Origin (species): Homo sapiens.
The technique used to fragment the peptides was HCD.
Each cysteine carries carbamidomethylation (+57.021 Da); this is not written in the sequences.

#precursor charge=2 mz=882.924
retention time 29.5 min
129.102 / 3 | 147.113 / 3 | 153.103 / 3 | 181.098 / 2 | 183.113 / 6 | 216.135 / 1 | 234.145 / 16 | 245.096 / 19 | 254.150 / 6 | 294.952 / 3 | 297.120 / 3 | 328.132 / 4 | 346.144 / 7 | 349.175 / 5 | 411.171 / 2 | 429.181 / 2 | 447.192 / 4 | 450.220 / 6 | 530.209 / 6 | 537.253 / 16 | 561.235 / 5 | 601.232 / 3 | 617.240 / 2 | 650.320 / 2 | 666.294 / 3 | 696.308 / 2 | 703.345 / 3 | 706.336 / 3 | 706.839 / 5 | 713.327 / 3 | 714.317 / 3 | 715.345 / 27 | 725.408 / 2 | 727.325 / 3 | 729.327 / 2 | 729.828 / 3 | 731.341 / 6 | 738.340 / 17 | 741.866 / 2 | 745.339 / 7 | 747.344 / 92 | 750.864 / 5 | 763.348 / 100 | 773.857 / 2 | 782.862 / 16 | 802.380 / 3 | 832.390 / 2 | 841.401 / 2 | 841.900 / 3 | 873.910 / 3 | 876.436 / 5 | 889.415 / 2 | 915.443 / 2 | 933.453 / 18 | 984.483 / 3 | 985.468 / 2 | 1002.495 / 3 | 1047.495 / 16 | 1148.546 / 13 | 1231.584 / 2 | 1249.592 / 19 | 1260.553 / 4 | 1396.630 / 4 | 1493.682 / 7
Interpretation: LSAPM[+15.9949]TTNGLPESTDSK
ID confidence: 99%
Next best: nothing close
Formula: C72H121N19O30S
Calculated monoisotopic mass: 1763.8247 Da
Cleavages seen: 15 of 16
Source protein: Serine/threonine-protein phosphatase 4 regulatory subunit 2 (PPP4R2, Q9NY27)
Residues: 184-200
Measured neutral mass: 1763.833 Da
Residues whose order the peaks leave open: L1-S2
Fragment matches: 129.102 y1-H2O, 147.113 y1, 183.113 b2-H2O, 216.135 y2-H2O, 234.145 y2, 245.096 internal-PM[+15.9949], 254.150 b3-H2O, 328.132 internal-PM[+15.9949]T-H2O, 346.144 internal-PM[+15.9949]T, 349.175 y3, 447.192 internal-PM[+15.9949]TT, 450.220 y4, 530.209 internal-PESTD, 537.253 y5, 561.235 internal-PM[+15.9949]TTN, 617.240 internal-PESTDS, 666.294 y6, 715.345 y14-CH4SO 2+, 738.340 y14-H2O 2+, 745.339 y7-H2O, 747.344 y14 2+, 750.864 y15-CH4SO 2+, 763.348 y7, 773.857 y15-H2O 2+, 782.862 y15 2+, 832.390 b8, 873.910 precursor-H2O 2+, 876.436 y8, 889.415 b9, 915.443 y9-H2O, 933.453 y9, 984.483 b10-H2O, 985.468 b10-NH3, 1002.495 b10, 1047.495 y10, 1148.546 y11, 1231.584 y12-H2O, 1249.592 y12, 1396.630 y13, 1493.682 y14